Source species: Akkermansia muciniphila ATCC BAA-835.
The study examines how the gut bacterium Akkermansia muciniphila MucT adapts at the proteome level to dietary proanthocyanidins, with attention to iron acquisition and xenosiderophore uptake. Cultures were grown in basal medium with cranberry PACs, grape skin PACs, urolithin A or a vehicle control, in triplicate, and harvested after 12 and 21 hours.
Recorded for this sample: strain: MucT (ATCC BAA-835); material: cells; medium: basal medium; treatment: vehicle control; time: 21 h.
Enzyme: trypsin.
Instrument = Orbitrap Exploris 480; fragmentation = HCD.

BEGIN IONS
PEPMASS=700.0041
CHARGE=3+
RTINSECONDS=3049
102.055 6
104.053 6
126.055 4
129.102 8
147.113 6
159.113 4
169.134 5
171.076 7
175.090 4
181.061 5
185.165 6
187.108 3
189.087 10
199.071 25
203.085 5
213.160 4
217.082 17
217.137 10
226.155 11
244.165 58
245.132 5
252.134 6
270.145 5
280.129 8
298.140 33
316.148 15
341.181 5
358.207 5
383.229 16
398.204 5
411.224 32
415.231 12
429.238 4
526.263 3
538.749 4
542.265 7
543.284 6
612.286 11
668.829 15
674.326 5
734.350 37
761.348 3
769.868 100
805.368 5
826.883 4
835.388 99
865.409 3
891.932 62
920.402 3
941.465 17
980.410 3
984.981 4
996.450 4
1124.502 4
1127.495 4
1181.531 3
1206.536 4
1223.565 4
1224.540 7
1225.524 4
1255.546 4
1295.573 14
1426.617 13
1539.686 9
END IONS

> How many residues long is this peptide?
18 amino acid residues.

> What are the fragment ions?
147.11 is y1; 244.17 is y2; 358.21 is y3; 415.23 is y4; 543.28 is y5; 674.33 is y6; 805.37 is y7; 920.40 is y8; 538.75 is y9^2; 1223.57 is y10; 612.29 is y10^2; 668.83 is y11^2; 734.35 is y12^2; 769.87 is y13^2; 835.39 is y14^2; 891.93 is y15^2; 941.47 is y16^2; 984.98 is y17^2; 217.08 is b2; 316.15 is b3; 429.24 is b4; 129.10 is y1-H2O; 226.16 is y2-H2O; 341.18 is y3-NH3; 398.20 is y4-NH3; 526.26 is y5-NH3; 1206.54 is y10-NH3; 761.35 is y13-NH3^2; 199.07 is b2-H2O; 298.14 is b3-H2O; 411.22 is b4-H2O; 542.27 is b5-H2O; 102.06 is a1; 189.09 is a2; 159.11 is SV-CO internal; 175.09 is MA-CO internal; 185.17 is VL-CO internal; 187.11 is SV internal; 203.09 is MA internal; 213.16 is VL internal; 217.14 is LM-CO internal; 245.13 is LM internal; 104.05 is imm M

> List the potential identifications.
1. ESVLMAMIFRDMMQGNPK, 99%

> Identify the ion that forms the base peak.
Peak at m/z 769.868, assigned y13^2: the last 13 residues (AMIFRDMMQGNPK), charge 2+.

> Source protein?
L-fucose isomerase (fucI, B2UN39), residues 261 to 278.

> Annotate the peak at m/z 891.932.
At m/z 891.932: y15^2, corresponding to the last 15 residues (LMAMIFRDMMQGNPK), charge 2+.

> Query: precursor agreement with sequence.
The deviation from the calculated m/z of 700.0033 is +1.2 ppm.